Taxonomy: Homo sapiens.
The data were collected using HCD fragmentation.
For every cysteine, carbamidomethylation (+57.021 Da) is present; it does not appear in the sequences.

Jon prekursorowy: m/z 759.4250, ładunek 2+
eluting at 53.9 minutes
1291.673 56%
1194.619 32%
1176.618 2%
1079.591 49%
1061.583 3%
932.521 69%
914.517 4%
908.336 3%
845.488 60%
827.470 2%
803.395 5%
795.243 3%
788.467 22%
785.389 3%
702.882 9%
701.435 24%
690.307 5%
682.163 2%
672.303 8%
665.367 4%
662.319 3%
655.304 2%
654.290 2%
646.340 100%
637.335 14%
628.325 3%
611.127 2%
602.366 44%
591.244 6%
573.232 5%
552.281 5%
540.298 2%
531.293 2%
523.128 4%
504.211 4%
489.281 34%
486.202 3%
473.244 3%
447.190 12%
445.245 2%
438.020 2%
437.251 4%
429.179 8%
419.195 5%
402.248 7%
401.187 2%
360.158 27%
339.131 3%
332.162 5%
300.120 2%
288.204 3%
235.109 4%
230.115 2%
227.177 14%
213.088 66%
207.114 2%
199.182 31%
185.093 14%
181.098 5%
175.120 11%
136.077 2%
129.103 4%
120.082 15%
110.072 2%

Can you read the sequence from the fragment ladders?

The neutral mass calculated from the precursor m/z 759.4250 and charge 2+ is 1516.835 Da.

The y series goes from the C-terminus, and its starting value is water plus a proton (19.018):
y1 175.120: +156.102 = R
y2 288.204: +113.084 = L/I
y3 402.248: +114.044 = N
y4 489.281: +87.033 = S
y5 602.366: +113.085 = L/I
y6 701.435: +99.069 = V
y7 788.467: +87.032 = S
y8 845.488: +57.021 = G
y9 932.521: +87.033 = S
y10 1079.591: +147.070 = F
y11 1194.619: +115.028 = D
y12 1291.673: +97.054 = P
The gap from the last y ion to the whole peptide (MH+) is 226.17, which corresponds to perhaps L/I + L/I

Result: {226.17}PDFSGSVLSNLR, incomplete where a mass is shown. Mass does not tell L from I, so L stands for either.

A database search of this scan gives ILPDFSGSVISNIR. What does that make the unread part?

226.17 Da is IL, whose residues add up to 226.168.
The peptide's calculated mass is 1516.825 Da.

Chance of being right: 99%
Fragment ions: 120.082 [Imm-F] | 175.120 [y1] | 185.093 [internal PD-CO] | 199.182 [a2] | 207.114 [internal FS-CO] | 213.088 [internal PD] | 227.177 [b2] | 235.109 [internal FS] | 288.204 [y2] | 360.158 [internal PDF] | 402.248 [y3] | 447.190 [internal PDFS] | 473.244 [internal LPDF] | 489.281 [y4] | 504.211 [internal PDFSG] | 531.293 [y10-H2O^2] | 540.298 [y10^2] | 591.244 [internal PDFSGS] | 602.366 [y5] | 637.335 [y12-H2O^2] | 646.340 [y12^2] | 701.435 [y6] | 702.882 [y13^2] | 788.467 [y7] | 845.488 [y8] | 914.517 [y9-H2O] | 932.521 [y9] | 1061.583 [y10-H2O] | 1079.591 [y10] | 1176.618 [y11-H2O] | 1194.619 [y11] | 1291.673 [y12]